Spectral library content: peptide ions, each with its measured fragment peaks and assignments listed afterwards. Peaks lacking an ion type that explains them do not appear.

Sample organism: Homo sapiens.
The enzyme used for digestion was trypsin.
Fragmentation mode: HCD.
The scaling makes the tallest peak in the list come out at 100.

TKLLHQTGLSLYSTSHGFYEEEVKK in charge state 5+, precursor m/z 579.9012
#1 m/z: 102.055 Int.: 12 = E immonium
#2 m/z: 110.071 Int.: 13 = H immonium
#3 m/z: 120.081 Int.: 9 = F immonium
#4 m/z: 129.102 Int.: 71 = y1-H2O+
#5 m/z: 136.076 Int.: 100 = Y immonium
#6 m/z: 147.113 Int.: 9 = y1+
#7 m/z: 173.129 Int.: 28 = internal-LS-CO
#8 m/z: 201.124 Int.: 12 = internal-LS
#9 m/z: 275.207 Int.: 13 = y2+
#10 m/z: 374.276 Int.: 9 = y3+
#11 m/z: 492.293 Int.: 8 = internal-LLHQ
#12 m/z: 496.796 Int.: 19 = b9++
#13 m/z: 531.306 Int.: 22 = b10-H2O++
#14 m/z: 540.314 Int.: 23 = b10++
#15 m/z: 587.847 Int.: 7 = b11-H2O++
#16 m/z: 596.859 Int.: 13 = b11++
#17 m/z: 632.359 Int.: 9 = y5+
#18 m/z: 676.828 Int.: 10 = y11++
#19 m/z: 727.351 Int.: 14 = y12++
#20 m/z: 761.862 Int.: 12 = y13-H2O++
#21 m/z: 768.374 Int.: 25 = y20+++
#22 m/z: 770.865 Int.: 53 = y13++
#23 m/z: 852.395 Int.: 33 = y14++
#24 m/z: 952.443 Int.: 7 = y16++
#25 m/z: 1128.547 Int.: 13 = y9+
Match probability: 99%

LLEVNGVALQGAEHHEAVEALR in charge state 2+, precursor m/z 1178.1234
#1 m/z: 175.119 Int.: 40 = y1+
#2 m/z: 199.180 Int.: 19 = a2+
#3 m/z: 227.175 Int.: 24 = b2+
#4 m/z: 356.218 Int.: 45 = b3+
#5 m/z: 359.241 Int.: 33 = y3+
#6 m/z: 488.283 Int.: 31 = y4+
#7 m/z: 587.351 Int.: 16 = y5+
#8 m/z: 626.351 Int.: 18 = b6+
#9 m/z: 658.390 Int.: 38 = y6+
#10 m/z: 725.419 Int.: 18 = b7+
#11 m/z: 787.432 Int.: 27 = y7+
#12 m/z: 815.918 Int.: 33 = y15++
#13 m/z: 893.967 Int.: 41 = y17++
#14 m/z: 924.491 Int.: 57 = y8+
#15 m/z: 950.987 Int.: 30 = y18++
#16 m/z: 1000.519 Int.: 38 = y19++
#17 m/z: 1056.528 Int.: 10 = y20-NH3++
#18 m/z: 1061.551 Int.: 47 = y9+
#19 m/z: 1065.041 Int.: 25 = y20++
#20 m/z: 1169.120 Int.: 30 = parent-H2O++
#21 m/z: 1169.616 Int.: 100 = parent-NH3++
#22 m/z: 1190.592 Int.: 30 = y10+
#23 m/z: 1261.636 Int.: 10 = y11+
#24 m/z: 1318.649 Int.: 80 = y12+
#25 m/z: 1429.682 Int.: 10 = y13-NH3+
#26 m/z: 1431.764 Int.: 16 = b14+
#27 m/z: 1446.710 Int.: 60 = y13+
#28 m/z: 1559.796 Int.: 43 = y14+
#29 m/z: 1630.838 Int.: 73 = y15+
#30 m/z: 1900.962 Int.: 18 = y18+
Match probability: 99%

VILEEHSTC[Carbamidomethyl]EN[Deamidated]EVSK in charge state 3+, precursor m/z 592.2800
#1 m/z: 102.055 Int.: 33 = E immonium
#2 m/z: 110.072 Int.: 48 = H immonium
#3 m/z: 129.102 Int.: 63 = y1-H2O+
#4 m/z: 130.087 Int.: 16 = y1-NH3+
#5 m/z: 147.113 Int.: 32 = y1+
#6 m/z: 185.165 Int.: 100 = a2+
#7 m/z: 213.160 Int.: 30 = b2+
#8 m/z: 216.135 Int.: 7 = y2-H2O+
#9 m/z: 234.145 Int.: 31 = y2+
#10 m/z: 243.134 Int.: 6 = internal-LE
#11 m/z: 267.109 Int.: 11 = internal-EH
#12 m/z: 462.257 Int.: 14 = y4+
#13 m/z: 577.280 Int.: 15 = y5+
#14 m/z: 596.253 Int.: 21 = y10++
#15 m/z: 725.292 Int.: 16 = y12++
#16 m/z: 781.838 Int.: 56 = y13++
#17 m/z: 967.405 Int.: 6 = y8+
Match probability: 99%

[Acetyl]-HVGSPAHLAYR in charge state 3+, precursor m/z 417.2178
#1 m/z: 110.071 Int.: 100 = H immonium
#2 m/z: 136.075 Int.: 11 = Y immonium
#3 m/z: 152.081 Int.: 25 = a1+
#4 m/z: 175.118 Int.: 19 = y1+
#5 m/z: 180.076 Int.: 12 = b1+
#6 m/z: 251.149 Int.: 6 = a2+
#7 m/z: 279.145 Int.: 10 = b2+
#8 m/z: 330.184 Int.: 24 = y5++
#9 m/z: 338.182 Int.: 10 = y2+
#10 m/z: 409.218 Int.: 37 = y3+
#11 m/z: 414.229 Int.: 27 = y7++
#12 m/z: 457.745 Int.: 10 = y8++
#13 m/z: 477.250 Int.: 11 = y9-H2O++
#14 m/z: 486.256 Int.: 7 = y9++
#15 m/z: 522.302 Int.: 52 = y4+
#16 m/z: 535.788 Int.: 9 = y10++
#17 m/z: 573.278 Int.: 9 = b6-H2O+
#18 m/z: 591.289 Int.: 12 = b6+
#19 m/z: 659.362 Int.: 20 = y5+
#20 m/z: 730.399 Int.: 15 = y6+
#21 m/z: 827.448 Int.: 22 = y7+
#22 m/z: 971.502 Int.: 9 = y9+
Match probability: 99%